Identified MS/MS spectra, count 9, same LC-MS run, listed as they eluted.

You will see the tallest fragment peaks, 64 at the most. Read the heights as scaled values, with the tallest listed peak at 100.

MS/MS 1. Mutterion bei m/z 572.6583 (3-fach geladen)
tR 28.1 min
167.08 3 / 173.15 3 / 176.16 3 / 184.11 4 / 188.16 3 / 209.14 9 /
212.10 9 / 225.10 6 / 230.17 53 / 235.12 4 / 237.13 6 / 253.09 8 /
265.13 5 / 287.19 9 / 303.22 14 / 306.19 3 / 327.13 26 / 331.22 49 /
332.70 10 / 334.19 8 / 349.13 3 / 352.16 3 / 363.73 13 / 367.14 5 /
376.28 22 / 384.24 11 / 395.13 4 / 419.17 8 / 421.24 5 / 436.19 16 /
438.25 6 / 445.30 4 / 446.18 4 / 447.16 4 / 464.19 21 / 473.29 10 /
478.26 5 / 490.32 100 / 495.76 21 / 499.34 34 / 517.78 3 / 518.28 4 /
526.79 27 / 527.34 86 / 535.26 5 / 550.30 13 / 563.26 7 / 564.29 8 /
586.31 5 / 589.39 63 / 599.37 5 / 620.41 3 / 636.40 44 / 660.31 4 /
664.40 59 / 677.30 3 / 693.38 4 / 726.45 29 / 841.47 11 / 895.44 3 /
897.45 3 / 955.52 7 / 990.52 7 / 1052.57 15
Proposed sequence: (tmt)-TPVHPNDHVNK(tmt) - 99%
Precursor error: +0.6 ppm; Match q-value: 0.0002
Fragment assignments:
int(PN-CO): 184.11
int(VH-CO): 209.14
int(PN): 212.10
int(DH-CO): 225.10
whole tag: 230.17
int(HP): 235.12
int(VH): 237.13
int(DH): 253.09
a1+: 303.22
int(PND): 327.13
b1+: 331.22
b4++: 332.70
int(PVH): 334.19
int(DHV): 352.16
y4++: 363.73
int(NDH): 367.14
y1+: 376.28
y5++: 421.24
b6++: 438.25
int(HPND): 464.19
y2-NH3+: 473.29
y6++: 478.26
y2+: 490.32
b7++: 495.76
a3+: 499.34
y7-H2O++: 517.78
y7-NH3++: 518.28
y7++: 526.79
b3+: 527.34
int(PNDHV): 563.26
b8++: 564.29
y8-H2O++: 586.31
y3+: 589.39
a4+: 636.40
int(PVHPND): 660.31
b4+: 664.40
int(PNDHVN): 677.30
y10++: 693.38
y4+: 726.45
y5+: 841.47
y6+: 955.52
b7+: 990.52
y7+: 1052.57

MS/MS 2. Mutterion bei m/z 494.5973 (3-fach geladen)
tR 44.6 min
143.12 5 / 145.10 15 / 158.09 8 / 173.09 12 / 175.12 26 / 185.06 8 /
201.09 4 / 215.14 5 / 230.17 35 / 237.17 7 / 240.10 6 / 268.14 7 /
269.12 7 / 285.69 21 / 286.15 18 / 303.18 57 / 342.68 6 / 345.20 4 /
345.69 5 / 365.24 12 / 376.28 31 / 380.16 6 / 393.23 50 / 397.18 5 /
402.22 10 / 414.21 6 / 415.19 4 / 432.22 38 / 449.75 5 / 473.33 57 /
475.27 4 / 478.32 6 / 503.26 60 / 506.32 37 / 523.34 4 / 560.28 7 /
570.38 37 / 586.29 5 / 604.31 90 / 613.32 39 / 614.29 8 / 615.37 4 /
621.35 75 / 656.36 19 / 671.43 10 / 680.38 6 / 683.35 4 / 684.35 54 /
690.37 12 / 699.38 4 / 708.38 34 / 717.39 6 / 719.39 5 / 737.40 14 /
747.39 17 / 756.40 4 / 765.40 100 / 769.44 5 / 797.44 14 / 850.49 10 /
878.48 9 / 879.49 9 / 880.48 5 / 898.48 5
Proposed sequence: (tmt)-YLDSGLTAEQR - 99%
Precursor error: -1.6 ppm; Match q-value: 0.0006
Fragment assignments:
int(TA-CO): 145.10
y1-NH3+: 158.09
int(TA): 173.09
y1+: 175.12
int(AE): 201.09
int(LT): 215.14
whole tag: 230.17
y2-NH3+: 286.15
y2+: 303.18
a1+: 365.24
b1+: 393.23
y3-H2O+: 414.21
y3-NH3+: 415.19
y3+: 432.22
a2+: 478.32
y4+: 503.26
b2+: 506.32
y5-H2O+: 586.29
y5+: 604.31
b3+: 621.35
a4+: 680.38
b4-H2O+: 690.37
y6-H2O+: 699.38
b4+: 708.38
y6+: 717.39
a5+: 737.40
b5-H2O+: 747.39
y7-H2O+: 756.40
b5+: 765.40
a6+: 850.49
b6+: 878.48
b6+ M+1: 879.49

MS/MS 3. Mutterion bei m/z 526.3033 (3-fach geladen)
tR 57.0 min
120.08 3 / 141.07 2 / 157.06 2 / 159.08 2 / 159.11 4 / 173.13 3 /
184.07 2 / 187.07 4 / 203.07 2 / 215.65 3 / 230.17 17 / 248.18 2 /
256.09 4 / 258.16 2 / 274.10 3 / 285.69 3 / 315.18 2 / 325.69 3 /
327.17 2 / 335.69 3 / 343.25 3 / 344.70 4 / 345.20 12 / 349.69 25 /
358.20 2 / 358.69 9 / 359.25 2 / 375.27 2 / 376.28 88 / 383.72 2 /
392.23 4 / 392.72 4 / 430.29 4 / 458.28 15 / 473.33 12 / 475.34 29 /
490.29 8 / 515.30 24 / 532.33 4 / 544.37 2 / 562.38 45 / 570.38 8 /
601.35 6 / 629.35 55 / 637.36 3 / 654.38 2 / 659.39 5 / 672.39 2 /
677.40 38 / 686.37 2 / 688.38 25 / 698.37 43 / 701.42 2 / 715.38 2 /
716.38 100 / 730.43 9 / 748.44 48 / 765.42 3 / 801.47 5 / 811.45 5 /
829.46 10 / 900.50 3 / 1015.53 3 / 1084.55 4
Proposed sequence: (tmt)-LM(ox)FQQNPPK(tmt) - 99%
Precursor error: +2.0 ppm; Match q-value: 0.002
Fragment assignments:
imm(F): 120.08
whole tag: 230.17
y3++: 285.69
b1+: 343.25
y1-NH3+: 359.25
y1+: 376.28
y2+: 473.33
b2+: 490.29
y3+: 570.38
b3+: 637.36
b4-CH4SO+: 701.42
b4+: 765.42

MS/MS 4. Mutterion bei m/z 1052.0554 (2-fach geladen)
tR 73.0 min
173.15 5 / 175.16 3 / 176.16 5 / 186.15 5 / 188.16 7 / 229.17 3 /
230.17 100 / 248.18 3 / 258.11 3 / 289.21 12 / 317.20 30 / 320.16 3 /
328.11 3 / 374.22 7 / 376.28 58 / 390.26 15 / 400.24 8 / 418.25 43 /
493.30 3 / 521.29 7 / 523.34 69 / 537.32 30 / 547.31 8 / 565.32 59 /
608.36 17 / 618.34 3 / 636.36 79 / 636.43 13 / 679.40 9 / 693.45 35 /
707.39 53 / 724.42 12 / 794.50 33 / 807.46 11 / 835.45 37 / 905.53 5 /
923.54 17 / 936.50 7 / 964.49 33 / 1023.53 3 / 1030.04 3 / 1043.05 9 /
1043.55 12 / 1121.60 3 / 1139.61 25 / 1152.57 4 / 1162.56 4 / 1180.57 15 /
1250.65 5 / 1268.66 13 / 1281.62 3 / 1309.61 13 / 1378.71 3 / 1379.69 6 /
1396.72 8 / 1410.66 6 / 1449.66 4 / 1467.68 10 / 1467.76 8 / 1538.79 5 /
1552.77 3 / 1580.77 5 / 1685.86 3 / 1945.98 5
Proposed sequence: (tmt)-STFAAQESEETGIFK(tmt) - 99%
Precursor error: +1.2 ppm; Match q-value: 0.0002
Fragment assignments:
whole tag: 230.17
int(QE): 258.11
a1+: 289.21
b1+: 317.20
int(TFA): 320.16
y1+: 376.28
a2+: 390.26
b2-H2O+: 400.24
b2+: 418.25
y2+: 523.34
a3+: 537.32
b3-H2O+: 547.31
b3+: 565.32
a4+: 608.36
b4-H2O+: 618.34
b4+: 636.36
y3+: 636.43
a5+: 679.40
y4+: 693.45
b5+: 707.39
y5+: 794.50
a6+: 807.46
b6+: 835.45
y6-H2O+: 905.53
y6+: 923.54
a7+: 936.50
b7+: 964.49
precursor-H2O++: 1043.05
precursor-NH3++: 1043.55
y8-H2O+: 1121.60
y8+: 1139.61
a9+: 1152.57
b9-H2O+: 1162.56
b9+: 1180.57
y9-H2O+: 1250.65
y9+: 1268.66
a10+: 1281.62
b10+: 1309.61
y10-H2O+: 1378.71
y10-NH3+: 1379.69
y10+: 1396.72
b11+: 1410.66
b12-H2O+: 1449.66
b12+: 1467.68
y11+: 1467.76
y12+: 1538.79
a13+: 1552.77
b13+: 1580.77
y13+: 1685.86

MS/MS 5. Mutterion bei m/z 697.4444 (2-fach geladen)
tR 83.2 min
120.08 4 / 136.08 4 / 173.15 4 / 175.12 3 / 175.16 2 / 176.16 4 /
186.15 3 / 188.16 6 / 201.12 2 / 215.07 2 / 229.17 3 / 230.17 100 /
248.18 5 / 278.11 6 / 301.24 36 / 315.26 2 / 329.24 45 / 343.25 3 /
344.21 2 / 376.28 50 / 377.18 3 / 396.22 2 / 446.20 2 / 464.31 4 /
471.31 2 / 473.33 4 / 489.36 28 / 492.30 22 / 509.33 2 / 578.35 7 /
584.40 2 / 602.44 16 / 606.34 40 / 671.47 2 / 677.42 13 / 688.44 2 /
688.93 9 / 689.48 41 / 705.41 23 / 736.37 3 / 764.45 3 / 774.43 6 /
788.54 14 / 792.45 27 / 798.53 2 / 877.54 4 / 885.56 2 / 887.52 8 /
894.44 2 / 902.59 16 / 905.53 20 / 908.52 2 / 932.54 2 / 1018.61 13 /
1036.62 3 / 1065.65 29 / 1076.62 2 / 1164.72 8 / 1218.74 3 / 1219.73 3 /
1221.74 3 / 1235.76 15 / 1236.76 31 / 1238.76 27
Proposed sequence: (tmt)-VYNVSLLK(tmt) - 99%
Precursor error: -0.3 ppm; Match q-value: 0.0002
Fragment assignments:
imm(Y): 136.08
int(SL): 201.12
whole tag: 230.17
int(YN): 278.11
a1+: 301.24
b1+: 329.24
y1+: 376.28
int(YNV): 377.18
a2+: 464.31
y2+: 489.36
b2+: 492.30
a3+: 578.35
y3+: 602.44
b3+: 606.34
y4-H2O+: 671.47
a4+: 677.42
precursor-H2O++: 688.44
precursor-NH3++: 688.93
y4+: 689.48
b4+: 705.41
a5+: 764.45
b5-H2O+: 774.43
y5+: 788.54
b5+: 792.45
a6+: 877.54
y6-NH3+: 885.56
b6-H2O+: 887.52
y6+: 902.59
b6+: 905.53
b7+: 1018.61
y7+: 1065.65

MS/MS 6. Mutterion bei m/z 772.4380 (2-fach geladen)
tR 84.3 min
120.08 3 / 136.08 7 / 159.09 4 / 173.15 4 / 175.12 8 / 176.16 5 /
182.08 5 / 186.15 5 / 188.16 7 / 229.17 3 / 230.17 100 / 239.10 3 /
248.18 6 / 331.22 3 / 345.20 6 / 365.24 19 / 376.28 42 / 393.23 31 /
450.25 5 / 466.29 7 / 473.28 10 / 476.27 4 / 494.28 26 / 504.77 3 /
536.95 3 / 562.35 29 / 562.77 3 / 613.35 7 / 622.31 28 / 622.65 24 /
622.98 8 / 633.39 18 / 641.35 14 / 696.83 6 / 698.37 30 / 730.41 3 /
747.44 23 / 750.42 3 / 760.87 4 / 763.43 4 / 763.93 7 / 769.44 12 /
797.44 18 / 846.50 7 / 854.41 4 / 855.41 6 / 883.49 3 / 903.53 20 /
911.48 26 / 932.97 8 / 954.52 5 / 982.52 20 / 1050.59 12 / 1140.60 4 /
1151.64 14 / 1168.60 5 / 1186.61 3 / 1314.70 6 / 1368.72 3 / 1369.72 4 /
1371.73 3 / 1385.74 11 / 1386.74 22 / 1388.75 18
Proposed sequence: (tmt)-YTFGVNAWK(tmt) - 99%
Precursor error: +0.9 ppm; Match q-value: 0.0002
Fragment assignments:
imm(F): 120.08
imm(Y): 136.08
imm(W): 159.09
whole tag: 230.17
a1+: 365.24
y1+: 376.28
b1+: 393.23
a2+: 466.29
b2-H2O+: 476.27
b2+: 494.28
y2+: 562.35
a3+: 613.35
y3+: 633.39
b3+: 641.35
b4+: 698.37
y4-NH3+: 730.41
y4+: 747.44
precursor-H2O++: 763.43
precursor-NH3++: 763.93
a5+: 769.44
b5+: 797.44
y5+: 846.50
a6+: 883.49
y6+: 903.53
b6+: 911.48
a7+: 954.52
b7+: 982.52
y7+: 1050.59
a8+: 1140.60
y8+: 1151.64
b8+: 1168.60

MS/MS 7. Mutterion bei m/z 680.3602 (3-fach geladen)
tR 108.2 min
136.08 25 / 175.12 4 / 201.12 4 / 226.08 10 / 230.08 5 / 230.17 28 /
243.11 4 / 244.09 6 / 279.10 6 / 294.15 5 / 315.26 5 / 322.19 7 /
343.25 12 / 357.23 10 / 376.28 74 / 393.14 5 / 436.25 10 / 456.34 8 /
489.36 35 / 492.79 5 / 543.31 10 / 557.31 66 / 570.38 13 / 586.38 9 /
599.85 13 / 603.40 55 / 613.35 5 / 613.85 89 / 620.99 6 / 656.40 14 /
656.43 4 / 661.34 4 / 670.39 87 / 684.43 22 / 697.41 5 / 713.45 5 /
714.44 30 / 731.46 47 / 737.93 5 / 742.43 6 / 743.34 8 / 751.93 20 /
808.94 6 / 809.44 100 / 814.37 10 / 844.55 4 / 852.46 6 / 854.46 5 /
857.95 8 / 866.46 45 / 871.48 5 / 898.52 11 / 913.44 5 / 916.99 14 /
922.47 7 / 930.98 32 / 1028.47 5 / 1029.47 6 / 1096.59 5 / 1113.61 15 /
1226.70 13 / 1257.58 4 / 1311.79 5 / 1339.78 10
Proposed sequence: (tmt)-IINNVDIDVAYEEFR - 90%
Precursor error: +0.7 ppm; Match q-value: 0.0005
Fragment assignments:
imm(Y): 136.08
y1+: 175.12
whole tag: 230.17
a1+: 315.26
y2+: 322.19
b1+: 343.25
b2+: 456.34
b3+: 570.38
a4+: 656.43
b4+: 684.43
y5+: 743.34
y6+: 814.37
b6+: 898.52
y7+: 913.44
y8+: 1028.47
y8+ M+1: 1029.47

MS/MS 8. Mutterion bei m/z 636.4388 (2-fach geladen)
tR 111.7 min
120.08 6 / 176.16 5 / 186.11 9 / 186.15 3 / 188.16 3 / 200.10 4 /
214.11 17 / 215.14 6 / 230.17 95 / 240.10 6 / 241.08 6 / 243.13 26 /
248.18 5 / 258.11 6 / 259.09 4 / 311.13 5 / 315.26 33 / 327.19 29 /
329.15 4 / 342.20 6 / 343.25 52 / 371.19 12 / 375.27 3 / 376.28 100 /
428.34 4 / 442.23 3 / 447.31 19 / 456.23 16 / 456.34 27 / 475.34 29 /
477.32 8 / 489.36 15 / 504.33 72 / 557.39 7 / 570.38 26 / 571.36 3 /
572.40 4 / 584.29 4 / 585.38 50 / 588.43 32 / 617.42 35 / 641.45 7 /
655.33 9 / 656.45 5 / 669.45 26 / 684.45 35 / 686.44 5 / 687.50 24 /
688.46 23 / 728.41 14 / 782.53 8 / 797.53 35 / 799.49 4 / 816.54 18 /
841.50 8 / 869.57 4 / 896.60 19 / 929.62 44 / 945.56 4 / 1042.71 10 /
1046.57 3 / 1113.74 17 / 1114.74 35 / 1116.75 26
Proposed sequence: (tmt)-ILEVLVK(tmt) - 99%
Precursor error: +0.0 ppm; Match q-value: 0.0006
Fragment assignments:
int(LE-CO): 215.14
whole tag: 230.17
int(LE): 243.13
a1+: 315.26
int(LEV): 342.20
b1+: 343.25
y1+: 376.28
a2+: 428.34
b2+: 456.34
y2+: 475.34
a3+: 557.39
b3+: 585.38
y3+: 588.43
a4+: 656.45
b4+: 684.45
y4+: 687.50
b5+: 797.53
y5+: 816.54
b6+: 896.60
y6+: 929.62

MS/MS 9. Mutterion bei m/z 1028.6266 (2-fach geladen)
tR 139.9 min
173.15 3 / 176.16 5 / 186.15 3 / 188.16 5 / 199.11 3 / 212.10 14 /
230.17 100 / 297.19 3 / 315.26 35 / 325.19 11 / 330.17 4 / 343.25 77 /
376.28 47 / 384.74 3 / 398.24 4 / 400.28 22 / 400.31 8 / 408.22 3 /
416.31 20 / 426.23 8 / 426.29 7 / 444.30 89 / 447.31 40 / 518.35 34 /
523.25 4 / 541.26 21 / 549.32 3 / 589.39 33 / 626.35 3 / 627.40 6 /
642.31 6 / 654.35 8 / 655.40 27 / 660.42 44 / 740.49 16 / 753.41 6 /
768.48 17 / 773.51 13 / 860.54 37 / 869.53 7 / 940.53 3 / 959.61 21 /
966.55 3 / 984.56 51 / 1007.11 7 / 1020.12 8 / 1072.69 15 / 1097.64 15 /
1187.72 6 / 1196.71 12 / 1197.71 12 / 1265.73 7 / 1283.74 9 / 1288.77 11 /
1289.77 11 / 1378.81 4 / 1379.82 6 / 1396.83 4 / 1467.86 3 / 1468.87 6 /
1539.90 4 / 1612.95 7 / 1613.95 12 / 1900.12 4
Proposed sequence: (tmt)-LTPNITDIVSIAAAAK(tmt) - 99%
Precursor error: +2.0 ppm; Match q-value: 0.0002
Fragment assignments:
int(TP): 199.11
int(PN): 212.10
whole tag: 230.17
a1+: 315.26
int(PNI): 325.19
int(ITD): 330.17
b1+: 343.25
y1+: 376.28
a2+: 416.31
int(TPNI): 426.23
b2-H2O+: 426.29
b2+: 444.30
y2+: 447.31
y3+: 518.35
int(PNITD): 541.26
y4+: 589.39
a4+: 627.40
int(PNITDI): 654.35
b4+: 655.40
y5+: 660.42
a5+: 740.49
b5+: 768.48
y6+: 773.51
y7+: 860.54
b6+: 869.53
y8+: 959.61
b7-H2O+: 966.55
b7+: 984.56
precursor-NH3++: 1020.12
y9+: 1072.69
b8+: 1097.64
y10+: 1187.72
b9+: 1196.71
b9+ M+1: 1197.71
b10-H2O+: 1265.73
b10+: 1283.74
y11+: 1288.77
y11+ M+1: 1289.77
b11-H2O+: 1378.81
b11-H2O+ M+1: 1379.82
b11+: 1396.83
b12+: 1467.86
y14+: 1612.95
y14+ M+1: 1613.95

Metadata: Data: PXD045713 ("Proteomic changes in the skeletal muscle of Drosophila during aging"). This sample is of Drosophila melanogaster origin. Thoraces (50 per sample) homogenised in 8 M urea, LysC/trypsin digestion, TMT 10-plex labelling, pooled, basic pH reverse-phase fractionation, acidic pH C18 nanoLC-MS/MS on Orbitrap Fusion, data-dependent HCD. The sample: run type: fraction series; strain: w1118; material: thorax (skeletal muscle), male; mixed conditions: age 1 week and 8 weeks; fraction: 14. The proteins were cleaved with trypsin. Peptides were fragmented with HCD and the spectra were recorded on Orbitrap Fusion.